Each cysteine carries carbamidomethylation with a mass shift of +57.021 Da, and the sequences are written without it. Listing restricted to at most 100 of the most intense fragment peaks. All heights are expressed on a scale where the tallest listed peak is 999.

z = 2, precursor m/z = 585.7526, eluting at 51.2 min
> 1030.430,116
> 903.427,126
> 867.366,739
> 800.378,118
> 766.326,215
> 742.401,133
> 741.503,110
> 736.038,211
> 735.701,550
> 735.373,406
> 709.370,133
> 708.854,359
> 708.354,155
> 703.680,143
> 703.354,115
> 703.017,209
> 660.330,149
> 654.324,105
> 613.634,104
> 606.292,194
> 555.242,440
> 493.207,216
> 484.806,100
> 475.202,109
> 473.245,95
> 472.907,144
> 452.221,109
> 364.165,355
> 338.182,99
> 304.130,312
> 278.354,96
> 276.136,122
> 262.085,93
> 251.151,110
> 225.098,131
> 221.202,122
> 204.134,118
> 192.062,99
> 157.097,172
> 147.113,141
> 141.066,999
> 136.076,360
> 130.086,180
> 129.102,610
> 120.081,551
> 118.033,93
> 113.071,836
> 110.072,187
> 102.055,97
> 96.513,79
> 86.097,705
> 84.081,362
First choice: (+43.01)-PYTCIECGK (confidence 0.99)
Mods: carbamylation on the N-terminus; Formula: C48H75N13O17S2; Monoisotopic mass: 1169.4845 Da; Error: +5.2 ppm; Neutral mass: 1169.491 Da
Identified fragments: y1 147.11, y2 204.13, y3 364.17, y4 493.21, y5 606.29, y6 766.33, y7 867.37, y8 1030.43, b1 141.07, b2 304.13, y1-H2O 129.10, y1-NH3 130.09, y4-H2O 475.20, a1 113.07, a2 276.14, int. TC 262.09, imm K-NH3 84.08, imm L/I 86.10, imm E 102.06, imm Y 136.08

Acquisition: The specimen is from Homo sapiens. Sample conditions: strain: U2OS; extract: His10-SUMO-2 conjugate purification (denaturing). Proteolytic enzyme: trypsin. MS/MS fragmentation: HCD.